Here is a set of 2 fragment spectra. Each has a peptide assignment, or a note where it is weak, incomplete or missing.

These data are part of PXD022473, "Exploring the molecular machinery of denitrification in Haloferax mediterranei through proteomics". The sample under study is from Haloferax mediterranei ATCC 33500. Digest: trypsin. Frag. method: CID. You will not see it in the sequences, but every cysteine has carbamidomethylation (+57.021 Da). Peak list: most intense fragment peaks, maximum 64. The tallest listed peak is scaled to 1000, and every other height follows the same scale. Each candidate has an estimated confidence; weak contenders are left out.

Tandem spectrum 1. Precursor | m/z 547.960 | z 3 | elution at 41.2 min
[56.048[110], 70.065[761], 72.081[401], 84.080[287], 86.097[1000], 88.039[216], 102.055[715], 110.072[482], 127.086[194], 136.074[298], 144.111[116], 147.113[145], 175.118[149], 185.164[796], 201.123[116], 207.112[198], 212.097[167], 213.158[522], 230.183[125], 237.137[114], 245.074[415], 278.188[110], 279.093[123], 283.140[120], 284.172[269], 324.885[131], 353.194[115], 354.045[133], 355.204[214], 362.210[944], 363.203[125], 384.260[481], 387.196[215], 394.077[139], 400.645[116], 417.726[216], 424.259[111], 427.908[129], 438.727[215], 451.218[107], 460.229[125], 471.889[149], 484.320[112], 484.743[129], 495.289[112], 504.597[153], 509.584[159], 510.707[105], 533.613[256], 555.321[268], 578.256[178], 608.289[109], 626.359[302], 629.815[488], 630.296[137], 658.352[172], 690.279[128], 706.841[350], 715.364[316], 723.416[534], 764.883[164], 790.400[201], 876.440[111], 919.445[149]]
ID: LVK[+43.0058]GAYDEPASIAHK (toss-up, 55%)
Precursor neutral mass: 1640.858 Da
Identified fragments:
[56.048[110] = ?, 70.065[761] = imm. P, 72.081[401] = imm. V, 84.080[287] = imm. K-NH3, 86.097[1000] = imm. L/I, 88.039[216] = imm. D, 102.055[715] = imm. E, 110.072[482] = imm. H, 127.086[194] = ?, 136.074[298] = imm. Y, 144.111[116] = ?, 147.113[145] = y1, 175.118[149] = ?, 185.164[796] = a2, 201.123[116] = int SI, 207.112[198] = ?, 212.097[167] = ?, 213.158[522] = b2, 230.183[125] = ?, 237.137[114] = ?, 245.074[415] = int DE, 278.188[110] = ?, 279.093[123] = ?, 283.140[120] = ?, 284.172[269] = y2, 324.885[131] = ?, 353.194[115] = ?, 354.045[133] = ?, 355.204[214] = y3, 362.210[944] = y7++, 363.203[125] = ?, 384.260[481] = b3, 387.196[215] = b7-NH3++, 394.077[139] = ?, 400.645[116] = ?, 417.726[216] = y8-H2O++, 424.259[111] = b4-NH3, 427.908[129] = ?, 438.727[215] = ?, 451.218[107] = b8-H2O++, 460.229[125] = b8++, 471.889[149] = ?, 484.320[112] = ?, 484.743[129] = ?, 495.289[112] = b5-NH3, 504.597[153] = ?, 509.584[159] = ?, 510.707[105] = ?, 533.613[256] = ?, 555.321[268] = y5, 578.256[178] = ?, 608.289[109] = ?, 626.359[302] = y6, 629.815[488] = y12++, 630.296[137] = ?, 658.352[172] = b6-NH3, 690.279[128] = ?, 706.841[350] = y13-NH3++, 715.364[316] = y13++, 723.416[534] = y7, 764.883[164] = y14++, 790.400[201] = b7, 876.440[111] = ?, 919.445[149] = b8]

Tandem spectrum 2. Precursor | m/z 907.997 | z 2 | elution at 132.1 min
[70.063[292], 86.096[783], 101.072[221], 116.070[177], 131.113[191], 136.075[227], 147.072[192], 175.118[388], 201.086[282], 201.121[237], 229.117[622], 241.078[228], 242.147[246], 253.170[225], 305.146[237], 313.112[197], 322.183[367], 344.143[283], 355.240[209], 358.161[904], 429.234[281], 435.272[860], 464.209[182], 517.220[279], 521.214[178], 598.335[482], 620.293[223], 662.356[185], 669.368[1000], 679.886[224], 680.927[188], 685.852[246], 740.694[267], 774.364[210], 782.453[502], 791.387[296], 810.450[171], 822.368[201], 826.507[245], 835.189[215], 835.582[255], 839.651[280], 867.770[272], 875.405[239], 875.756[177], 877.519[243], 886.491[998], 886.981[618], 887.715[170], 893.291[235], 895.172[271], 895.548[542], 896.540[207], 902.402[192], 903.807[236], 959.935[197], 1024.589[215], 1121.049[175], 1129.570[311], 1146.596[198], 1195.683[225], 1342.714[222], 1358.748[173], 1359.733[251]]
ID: IDEVYK[+43.0058]ELLAYLFR (very likely, 90%)
Molecular formula: C86H131N19O24 | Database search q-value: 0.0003 | Precursor neutral mass: 1813.979 Da
Identified fragments:
[70.063[292] = ?, 86.096[783] = imm. L/I, 101.072[221] = ?, 116.070[177] = ?, 131.113[191] = ?, 136.075[227] = imm. Y, 147.072[192] = ?, 175.118[388] = y1, 201.086[282] = ?, 201.121[237] = a2, 229.117[622] = b2, 241.078[228] = ?, 242.147[246] = ?, 253.170[225] = ?, 305.146[237] = ?, 313.112[197] = ?, 322.183[367] = y2, 344.143[283] = int DEV, 355.240[209] = ?, 358.161[904] = b3, 429.234[281] = ?, 435.272[860] = y3, 464.209[182] = ?, 517.220[279] = ?, 521.214[178] = ?, 598.335[482] = y4, 620.293[223] = b5, 662.356[185] = ?, 669.368[1000] = y5, 679.886[224] = y10++, 680.927[188] = ?, 685.852[246] = ?, 740.694[267] = ?, 774.364[210] = b6-NH3, 782.453[502] = y6, 791.387[296] = b6, 810.450[171] = ?, 822.368[201] = ?, 826.507[245] = ?, 835.189[215] = ?, 835.582[255] = ?, 839.651[280] = ?, 867.770[272] = ?, 875.405[239] = ?, 875.756[177] = ?, 877.519[243] = ?, 886.491[998] = ?, 886.981[618] = ?, 887.715[170] = ?, 893.291[235] = ?, 895.172[271] = ?, 895.548[542] = y7, 896.540[207] = ?, 902.402[192] = ?, 903.807[236] = ?, 959.935[197] = ?, 1024.589[215] = y8, 1121.049[175] = ?, 1129.570[311] = b9-NH3, 1146.596[198] = b9, 1195.683[225] = y9, 1342.714[222] = ?, 1358.748[173] = y10, 1359.733[251] = ?]